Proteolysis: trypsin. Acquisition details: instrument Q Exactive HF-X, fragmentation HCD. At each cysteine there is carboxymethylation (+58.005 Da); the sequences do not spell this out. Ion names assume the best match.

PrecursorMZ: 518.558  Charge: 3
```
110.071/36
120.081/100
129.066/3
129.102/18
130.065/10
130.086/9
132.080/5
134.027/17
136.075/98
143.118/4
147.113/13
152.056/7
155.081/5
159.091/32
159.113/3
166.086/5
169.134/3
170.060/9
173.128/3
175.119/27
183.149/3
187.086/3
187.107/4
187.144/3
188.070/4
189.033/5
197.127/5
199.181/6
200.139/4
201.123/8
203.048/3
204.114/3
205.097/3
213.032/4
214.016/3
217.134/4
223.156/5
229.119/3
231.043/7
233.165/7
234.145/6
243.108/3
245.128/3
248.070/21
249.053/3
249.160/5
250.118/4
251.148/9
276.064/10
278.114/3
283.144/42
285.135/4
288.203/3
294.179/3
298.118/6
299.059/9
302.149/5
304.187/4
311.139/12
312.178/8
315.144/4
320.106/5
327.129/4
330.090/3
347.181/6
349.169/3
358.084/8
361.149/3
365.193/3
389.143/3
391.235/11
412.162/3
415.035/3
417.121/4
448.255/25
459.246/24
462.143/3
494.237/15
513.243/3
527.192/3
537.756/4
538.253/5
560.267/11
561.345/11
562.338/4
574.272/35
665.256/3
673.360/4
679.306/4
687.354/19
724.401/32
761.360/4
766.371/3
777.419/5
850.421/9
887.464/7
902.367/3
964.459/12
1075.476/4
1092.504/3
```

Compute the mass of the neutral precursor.
Subtract 1.00728 from the m/z and multiply the result by 3: 1552.652 Da.

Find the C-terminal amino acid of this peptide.
Arginine [R].

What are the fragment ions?
175.12 (y1 +R), 312.18 (y2 +H), 459.25 (y3 +F), 574.27 (y4 +D), 687.35 (y5 +L), 850.42 (y6 +Y), 964.46 (y7 +N), 1092.50 (y8 +Q), 276.06 (b2 +NC), 462.14 (b3 +W), 537.76 (y8-H2O++), 538.25 (y8-NH3++), 248.07 (a2), 201.12 (int(LD-CO)), 229.12 (int(LD)), 243.11 (int(QN)), 250.12 (int(NY-CO)), 278.11 (int(NY)), 285.14 (int(FH)), 315.14 (int(WQ)), 513.24 (int(LDFH)), 110.07 (imm H), 120.08 (imm F), 136.08 (imm Y), 159.09 (imm W)

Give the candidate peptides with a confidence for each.
NCWQNYLDFHR, very strong, 99%
Probably co-isolated: HLNEIDLFHCIDPNDSK, charge 4, m/z 517.74; its peaks: 147.11 (y1), 234.15 (y2), 251.15 (b2), 349.17 (y3), 365.19 (b3), 494.24 (b4), 560.27 (y5)